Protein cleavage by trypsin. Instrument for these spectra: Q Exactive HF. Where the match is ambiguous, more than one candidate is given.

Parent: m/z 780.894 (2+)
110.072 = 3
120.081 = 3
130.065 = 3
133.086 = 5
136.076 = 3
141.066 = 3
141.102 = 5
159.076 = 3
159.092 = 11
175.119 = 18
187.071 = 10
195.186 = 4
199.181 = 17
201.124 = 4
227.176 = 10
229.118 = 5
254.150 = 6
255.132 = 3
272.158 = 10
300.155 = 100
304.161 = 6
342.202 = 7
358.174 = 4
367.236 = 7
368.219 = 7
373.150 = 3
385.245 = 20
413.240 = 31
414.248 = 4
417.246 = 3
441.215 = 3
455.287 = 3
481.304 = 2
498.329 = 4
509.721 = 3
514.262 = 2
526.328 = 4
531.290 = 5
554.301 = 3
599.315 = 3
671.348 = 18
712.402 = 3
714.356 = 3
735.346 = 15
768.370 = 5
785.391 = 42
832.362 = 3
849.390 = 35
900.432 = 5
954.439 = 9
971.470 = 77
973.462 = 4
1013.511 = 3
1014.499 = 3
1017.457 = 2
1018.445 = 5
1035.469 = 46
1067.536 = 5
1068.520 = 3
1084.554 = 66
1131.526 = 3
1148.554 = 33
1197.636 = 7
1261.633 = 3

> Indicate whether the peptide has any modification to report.
Yes, it has oxidation on M9.

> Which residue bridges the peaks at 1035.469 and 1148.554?
The distance between the peaks is 113.085, which fits the residue mass of leucine or isoleucine (L/I), 113.084.

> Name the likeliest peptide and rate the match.
ADLILWNGM[+15.9949]NLER
Reliability: 99%
Other candidates: none close

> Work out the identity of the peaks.
* 300.155 = b3
* 971.470 = y8-CH4SO
* 1084.554 = y9-CH4SO
* 1035.469 = y8
* 785.391 = y7-CH4SO
* 849.390 = y7
* 1148.554 = y9
* 413.240 = b4
* 385.245 = a4
* 671.348 = y6-CH4SO
* 175.119 = y1
* 199.181 = int LI-CO
* 735.346 = y6
* 159.092 = immonium W
* 187.071 = b2
* 272.158 = a3
* 227.176 = int LI
* 342.202 = int DLI
* 1197.636 = y10-CH4SO
* 304.161 = y2
* 531.290 = y4
* 229.118 = int DL
* 1018.445 = y8-NH3
* 526.328 = b5
* 498.329 = a5
* 201.124 = int DL-CO
* 1261.633 = y10
* 832.362 = y7-NH3
* 1131.526 = y9-NH3
* 509.721 = y8-NH3 2+
* 159.076 = a2
* 417.246 = y3
* 455.287 = int DLIL
* 712.402 = b6
* 514.262 = y4-NH3
* 1017.457 = y8-H2O